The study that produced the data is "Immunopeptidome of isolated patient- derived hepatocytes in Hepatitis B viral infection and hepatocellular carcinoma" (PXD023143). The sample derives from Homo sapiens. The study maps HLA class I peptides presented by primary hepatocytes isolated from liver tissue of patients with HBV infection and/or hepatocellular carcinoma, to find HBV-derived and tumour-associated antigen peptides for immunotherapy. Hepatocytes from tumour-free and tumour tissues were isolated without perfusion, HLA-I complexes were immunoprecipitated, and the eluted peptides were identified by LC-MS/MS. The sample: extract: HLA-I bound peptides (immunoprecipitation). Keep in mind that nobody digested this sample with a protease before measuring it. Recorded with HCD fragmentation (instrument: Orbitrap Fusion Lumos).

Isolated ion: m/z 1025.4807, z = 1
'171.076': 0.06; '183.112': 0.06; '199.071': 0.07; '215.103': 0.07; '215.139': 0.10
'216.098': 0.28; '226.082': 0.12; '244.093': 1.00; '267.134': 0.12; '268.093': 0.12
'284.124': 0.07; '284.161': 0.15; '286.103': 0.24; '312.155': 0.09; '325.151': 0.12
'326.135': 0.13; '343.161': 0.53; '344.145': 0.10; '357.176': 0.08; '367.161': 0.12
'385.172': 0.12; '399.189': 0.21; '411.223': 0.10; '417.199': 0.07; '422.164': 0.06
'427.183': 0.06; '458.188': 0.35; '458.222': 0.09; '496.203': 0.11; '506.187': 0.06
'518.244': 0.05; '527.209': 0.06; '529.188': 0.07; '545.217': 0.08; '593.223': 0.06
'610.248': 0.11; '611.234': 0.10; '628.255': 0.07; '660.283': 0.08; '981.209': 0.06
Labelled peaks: {"int. VD": 215.10, "int. TL": 215.14, "a2": 216.10, "b2": 244.09, "y2": 267.13, "int. EVD-H2O": 326.14, "b3": 343.16, "int. EVD": 344.15, "int. DSTL": 417.20, "b4": 458.19, "b5-H2O": 527.21, "b5": 545.22, "b6-H2O": 628.26}
Best match: NEVDSTLTF
Posterior probability: 99%
Other contenders: -
Modifications: none | Formula: C44H68N10O18 | Theoretical neutral mass: 1024.4713 Da | Precursor mass error: +2.1 ppm | Share of listed intensity explained: 53% | Organism: Homo sapiens | Measured neutral mass: 1024.473 Da | Residues whose order the peaks leave open: N1-E2, T6-L7, T8-F9